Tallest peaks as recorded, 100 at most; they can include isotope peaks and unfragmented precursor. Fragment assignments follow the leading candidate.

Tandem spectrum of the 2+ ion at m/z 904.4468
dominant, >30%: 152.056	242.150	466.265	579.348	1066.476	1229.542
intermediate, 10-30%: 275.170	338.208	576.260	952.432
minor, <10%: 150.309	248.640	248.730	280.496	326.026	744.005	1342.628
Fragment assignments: 275.170 y3 +AGK, 576.260 y6 +DGE, 952.432 y9 +TQF, 1066.476 y10 +N, 1229.542 y11 +Y, 1342.628 y12 +L, 338.208 b3 +[Gln->pyro-Glu]-QLL, 466.265 b4 +Q, 579.348 b5 +L, 242.150 LQ internal
Call: [Gln->pyro-Glu]-QLLQLYNTQFDGEAGK - 0.90
Modifications: cyclisation to pyroglutamate on the N-terminus
Molecular formula: C81H122N20O27
Mass error: +0.1 ppm
Explained intensity: 85%
Bond coverage: 7 of 15
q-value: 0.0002
Protein: Rho-GAP domain-containing protein (srgp-1, Q19370)
Position in protein: 408-423
Neutral mass: 1806.879 Da
Order taken from the database: Q1-L3, T8-F10, D11-E13, A14-K16

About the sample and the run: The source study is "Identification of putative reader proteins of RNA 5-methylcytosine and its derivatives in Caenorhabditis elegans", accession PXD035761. Sample organism: Caenorhabditis elegans. Experimental condition: material: whole worm lysate, RNA bait pulldown; time: gravid adult; medium: NGM plates with E. coli HB101. Proteins were digested with trypsin. Tandem mass spectra were obtained on Q Exactive. The software merged each recognised isotope cluster into one peak at charge 1.